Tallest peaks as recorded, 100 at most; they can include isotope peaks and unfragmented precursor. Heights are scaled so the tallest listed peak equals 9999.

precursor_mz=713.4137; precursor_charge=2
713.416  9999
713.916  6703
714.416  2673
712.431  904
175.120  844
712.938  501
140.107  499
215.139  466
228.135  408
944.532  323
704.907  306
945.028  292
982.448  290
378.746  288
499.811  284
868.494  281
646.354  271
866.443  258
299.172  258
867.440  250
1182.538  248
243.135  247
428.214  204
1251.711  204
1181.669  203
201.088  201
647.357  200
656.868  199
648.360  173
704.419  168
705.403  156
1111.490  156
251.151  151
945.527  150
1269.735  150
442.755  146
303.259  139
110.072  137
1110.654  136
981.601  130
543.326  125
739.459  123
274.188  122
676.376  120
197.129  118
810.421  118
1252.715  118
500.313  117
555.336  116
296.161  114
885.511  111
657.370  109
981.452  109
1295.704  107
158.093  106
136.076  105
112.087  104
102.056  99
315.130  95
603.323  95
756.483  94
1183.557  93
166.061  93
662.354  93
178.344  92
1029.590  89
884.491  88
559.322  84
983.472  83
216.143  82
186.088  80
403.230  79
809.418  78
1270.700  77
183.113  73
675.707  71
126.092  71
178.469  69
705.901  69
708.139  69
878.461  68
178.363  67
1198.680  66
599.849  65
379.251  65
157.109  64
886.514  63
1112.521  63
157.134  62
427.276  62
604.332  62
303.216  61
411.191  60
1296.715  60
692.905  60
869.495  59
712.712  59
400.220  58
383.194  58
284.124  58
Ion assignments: 175.120 y1; 756.483 y5; 378.746 y5^2; 885.511 y6; 499.811 y7^2; 1198.680 y9; 599.849 y9^2; 656.868 y10^2; 228.135 b2; 299.172 b3; 428.214 b4; 1251.711 b10; 157.109 y1-18; 158.093 y1-17; 427.276 y3-17; 555.336 y4-17; 739.459 y5-17; 868.494 y6-17; 981.601 y7-17; 1181.669 y9-17; 1295.704 y10-17; 411.191 b4-17; 400.220 a4; 704.419 p-18^2; 704.907 p-17^2; 713.416 p^2; 315.130 NAE internal; 102.056 E immonium; 112.087 R-17 immonium; 379.251 y5^2 iso1; 500.313 y7^2 iso1; 657.370 y10^2 iso1; 705.403 p-17^2 iso1; 705.901 p-17^2 iso2; 713.916 p^2 iso1; 714.416 p^2 iso2; 869.495 y6-17 iso1; 886.514 y6 iso1; 1252.715 b10 iso1; 1296.715 y10-17 iso1
Best hit: INAEIEK[Propionyl]QLRR
Est. probability: 0.90
Close rivals: none found
Modifications: propionylation on K7
Elemental formula: C61H108N20O19
Protein match: Guanine nucleotide-binding protein subunit alpha-11 (GNA11, P29992)
Position in protein: 21-31
Residues the ladder does not order: K7-R10

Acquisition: Source organism: Homo sapiens. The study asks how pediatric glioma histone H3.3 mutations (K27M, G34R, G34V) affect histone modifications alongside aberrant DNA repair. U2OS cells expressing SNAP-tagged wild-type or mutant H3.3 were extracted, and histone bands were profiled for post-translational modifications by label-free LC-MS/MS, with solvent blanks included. Experimental condition: strain: U2OS; material: cells (histone gel bands from total extract). Peptides were generated by digestion with trypsin. Recorded with HCD fragmentation (instrument: Q Exactive HF).